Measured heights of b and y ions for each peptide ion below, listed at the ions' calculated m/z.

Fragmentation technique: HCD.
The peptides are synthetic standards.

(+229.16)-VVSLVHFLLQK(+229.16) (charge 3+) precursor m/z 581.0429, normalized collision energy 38
* 309.213 -> 1 y3++
* 329.239 -> 4 b1
* 376.276 -> 27 y1
* 428.307 -> 5 b2
* 432.779 -> 99 b6++
* 504.334 -> 46 y2
* 506.313 -> 39 b7++
* 507.819 -> 8 y6++
* 515.339 -> 12 b3
* 562.855 -> 14 b8++
* 617.418 -> 51 y3
* 619.397 -> 4 b9++
* 628.423 -> 44 b4
* 727.492 -> 100 b5
* 730.502 -> 45 y4
* 864.550 -> 5 b6
* 877.571 -> 26 y5
* 1014.630 -> 3 y6

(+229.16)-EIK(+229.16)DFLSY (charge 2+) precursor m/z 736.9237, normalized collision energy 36
* 182.081 -> 3 y1
* 269.113 -> 4 y2
* 359.213 -> 16 b1
* 472.297 -> 16 b2
* 472.794 -> 100 b4++
* 546.329 -> 42 b5++
* 602.871 -> 31 b6++
* 646.387 -> 18 b7++
* 829.555 -> 1 b3
* 944.582 -> 4 b4
* 1001.551 -> 6 y6
* 1091.650 -> 3 b5
* 1114.635 -> 6 y7

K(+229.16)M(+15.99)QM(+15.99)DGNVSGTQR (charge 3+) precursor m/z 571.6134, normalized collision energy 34
* 175.119 -> 7 y1
* 253.154 -> 4 b2++
* 303.178 -> 6 y2
* 317.183 -> 30 b3++
* 390.701 -> 18 b4++
* 404.225 -> 5 y3
* 448.214 -> 7 b5++
* 461.247 -> 28 y4
* 476.725 -> 4 b6++
* 505.301 -> 61 b2
* 533.747 -> 9 b7++
* 540.741 -> 3 y10++
* 548.279 -> 100 y5
* 583.281 -> 14 b8++
* 604.770 -> 4 y11++
* 633.359 -> 17 b3
* 647.347 -> 32 y6
* 761.390 -> 18 y7
* 780.395 -> 3 b4
* 818.411 -> 31 y8
* 895.422 -> 1 b5
* 933.438 -> 38 y9
* 952.443 -> 2 b6
* 1080.474 -> 5 y10
* 1208.532 -> 2 y11

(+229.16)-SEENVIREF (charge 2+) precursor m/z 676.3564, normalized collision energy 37
* 166.086 -> 6 y1
* 295.129 -> 1 y2
* 317.202 -> 10 b1
* 446.245 -> 19 b2
* 451.230 -> 9 y3
* 529.296 -> 22 b7++
* 564.314 -> 7 y4
* 575.287 -> 31 b3
* 593.817 -> 9 b8++
* 663.382 -> 5 y5
* 689.330 -> 100 b4
* 777.425 -> 17 y6
* 788.399 -> 66 b5
* 901.483 -> 16 b6
* 906.468 -> 14 y7
* 1035.510 -> 7 y8

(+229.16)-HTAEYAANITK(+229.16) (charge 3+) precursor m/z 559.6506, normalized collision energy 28
* 234.642 -> 1 b2++
* 270.161 -> 3 b3++
* 334.682 -> 21 b4++
* 367.229 -> 3 b1
* 376.276 -> 27 y1
* 416.214 -> 62 b5++
* 451.732 -> 59 b6++
* 468.277 -> 2 b2
* 477.323 -> 100 y2
* 487.251 -> 28 b7++
* 539.314 -> 6 b3
* 544.272 -> 23 b8++
* 590.407 -> 21 y3
* 600.814 -> 11 b9++
* 651.338 -> 1 b10++
* 668.357 -> 25 b4
* 704.450 -> 20 y4
* 775.488 -> 11 y5
* 831.420 -> 12 b5
* 846.525 -> 1 y6
* 902.457 -> 13 b6
* 973.494 -> 11 b7
* 1087.537 -> 9 b8

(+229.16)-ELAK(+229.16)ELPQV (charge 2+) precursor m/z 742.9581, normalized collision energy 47
* 246.145 -> 8 y2
* 343.198 -> 17 y3
* 359.213 -> 100 b1
* 450.800 -> 23 b4++
* 456.282 -> 1 y4
* 472.297 -> 55 b2
* 515.321 -> 50 b5++
* 543.334 -> 40 b3
* 571.863 -> 6 b6++
* 900.592 -> 5 b4
* 942.582 -> 1 y6
* 1029.635 -> 4 b5